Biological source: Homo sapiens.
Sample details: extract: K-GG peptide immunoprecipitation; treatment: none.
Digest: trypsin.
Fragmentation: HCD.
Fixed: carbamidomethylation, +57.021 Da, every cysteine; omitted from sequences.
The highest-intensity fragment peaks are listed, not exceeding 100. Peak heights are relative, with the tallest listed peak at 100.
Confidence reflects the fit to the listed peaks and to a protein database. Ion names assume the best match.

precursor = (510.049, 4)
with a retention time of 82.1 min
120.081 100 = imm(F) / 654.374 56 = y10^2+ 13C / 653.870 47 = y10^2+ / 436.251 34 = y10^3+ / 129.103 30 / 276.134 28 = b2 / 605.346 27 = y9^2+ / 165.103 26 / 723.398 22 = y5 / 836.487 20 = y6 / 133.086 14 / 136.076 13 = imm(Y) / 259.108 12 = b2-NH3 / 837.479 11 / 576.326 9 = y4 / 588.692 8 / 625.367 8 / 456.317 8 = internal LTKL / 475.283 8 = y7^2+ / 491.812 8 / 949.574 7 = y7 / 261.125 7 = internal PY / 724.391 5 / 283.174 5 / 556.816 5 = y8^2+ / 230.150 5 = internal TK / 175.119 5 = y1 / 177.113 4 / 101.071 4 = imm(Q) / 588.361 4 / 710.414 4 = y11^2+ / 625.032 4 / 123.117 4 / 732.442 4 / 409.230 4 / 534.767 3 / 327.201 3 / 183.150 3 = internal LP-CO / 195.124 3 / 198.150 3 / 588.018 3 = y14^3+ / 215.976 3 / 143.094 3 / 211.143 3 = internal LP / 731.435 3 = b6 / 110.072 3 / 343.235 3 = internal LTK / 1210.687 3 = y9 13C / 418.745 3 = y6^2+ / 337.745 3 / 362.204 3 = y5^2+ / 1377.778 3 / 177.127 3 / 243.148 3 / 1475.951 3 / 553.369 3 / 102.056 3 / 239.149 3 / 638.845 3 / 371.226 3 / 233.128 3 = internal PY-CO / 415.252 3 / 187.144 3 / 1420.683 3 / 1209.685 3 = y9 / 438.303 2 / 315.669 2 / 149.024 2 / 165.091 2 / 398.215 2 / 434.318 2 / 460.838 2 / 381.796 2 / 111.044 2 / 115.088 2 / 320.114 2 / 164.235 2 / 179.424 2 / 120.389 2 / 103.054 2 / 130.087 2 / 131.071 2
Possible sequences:
#1 FQLTKLPPYLIFCIKR [firm]
Mods: only the fixed ones | Molecular formula: C99H157N23O21S | Bond coverage: 10 of 15 | Order taken from the database: F1-Q2, L3-K5, C13-K15